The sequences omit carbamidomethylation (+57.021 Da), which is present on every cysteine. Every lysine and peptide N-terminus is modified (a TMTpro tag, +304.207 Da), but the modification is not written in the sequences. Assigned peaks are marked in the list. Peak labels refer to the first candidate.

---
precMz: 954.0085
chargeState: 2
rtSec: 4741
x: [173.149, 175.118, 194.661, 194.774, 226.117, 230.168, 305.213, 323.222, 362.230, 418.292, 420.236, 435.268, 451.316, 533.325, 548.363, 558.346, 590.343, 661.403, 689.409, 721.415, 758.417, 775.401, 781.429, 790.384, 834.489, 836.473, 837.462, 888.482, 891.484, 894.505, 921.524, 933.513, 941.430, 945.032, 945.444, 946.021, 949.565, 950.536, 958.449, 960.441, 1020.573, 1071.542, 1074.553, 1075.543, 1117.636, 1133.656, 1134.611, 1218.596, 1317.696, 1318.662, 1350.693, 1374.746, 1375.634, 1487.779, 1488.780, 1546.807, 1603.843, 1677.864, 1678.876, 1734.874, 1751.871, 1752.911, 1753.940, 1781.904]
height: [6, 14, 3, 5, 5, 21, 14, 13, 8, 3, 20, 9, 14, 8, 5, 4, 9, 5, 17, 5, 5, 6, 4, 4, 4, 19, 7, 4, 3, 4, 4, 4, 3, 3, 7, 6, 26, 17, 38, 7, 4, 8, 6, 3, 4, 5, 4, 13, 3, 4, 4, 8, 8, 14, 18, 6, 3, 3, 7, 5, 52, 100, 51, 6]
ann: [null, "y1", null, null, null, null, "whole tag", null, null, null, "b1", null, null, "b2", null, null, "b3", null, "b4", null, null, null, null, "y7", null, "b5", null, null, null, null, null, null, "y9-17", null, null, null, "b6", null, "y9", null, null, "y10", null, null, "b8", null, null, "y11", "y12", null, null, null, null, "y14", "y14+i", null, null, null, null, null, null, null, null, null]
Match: DLGVFIPAPMAQGMR
Est. probability: 0.99
Mods: only the fixed ones; Chemical formula: C79[13C]7H140N20[15N]2O22S2; Monoisotopic mass: 1906.0130 Da; Precursor mass error: -5.5 ppm; Matched intensity: 33%; Bond coverage: 8 of 14; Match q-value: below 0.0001; Precursor neutral mass: 1906.002 Da

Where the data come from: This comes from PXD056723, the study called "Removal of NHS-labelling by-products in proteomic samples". Organisms in this study: Homo sapiens and Bos taurus. The enzyme used for digestion was trypsin. Measured on Orbitrap Ascend (HCD).